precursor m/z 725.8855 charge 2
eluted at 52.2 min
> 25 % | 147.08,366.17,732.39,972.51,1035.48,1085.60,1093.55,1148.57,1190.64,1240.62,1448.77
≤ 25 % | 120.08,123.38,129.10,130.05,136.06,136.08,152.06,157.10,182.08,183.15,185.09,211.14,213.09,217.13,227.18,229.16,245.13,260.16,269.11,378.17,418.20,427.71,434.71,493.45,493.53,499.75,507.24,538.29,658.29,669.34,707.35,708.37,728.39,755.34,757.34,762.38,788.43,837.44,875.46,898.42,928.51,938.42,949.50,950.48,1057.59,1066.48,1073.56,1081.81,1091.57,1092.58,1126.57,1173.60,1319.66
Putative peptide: IPFGSSAKSPLPSY
P(correct): 0.99
Elemental formula: C68H103N15O20
Theoretical neutral mass: 1449.7504 Da
Explained intensity: 38%
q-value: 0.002
Measured neutral mass: 1449.756 Da
Fragment assignments:
182.08,y1
269.11,y2
366.17,y3
949.50,y9
1093.55,y11
1240.62,y12
669.34,y13++
211.14,b2
788.43,b8
875.46,b9
972.51,b10
1085.60,b11
1319.66,y13-H2O
183.15,a2
120.08,imm(F)
136.08,imm(Y)

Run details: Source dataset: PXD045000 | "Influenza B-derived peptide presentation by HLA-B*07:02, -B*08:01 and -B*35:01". Source species: Homo sapiens. Sample conditions: strain: C1R.B*35:01; material: B-lymphoblastoid cells; genotype: transfected with HLA-B*35:01; treatment: uninfected; extract: HLA class I peptides immunopurified with W6/32 antibody; fraction: pool 1. No protease was added before measurement. Note that the instrument was Q Exactive.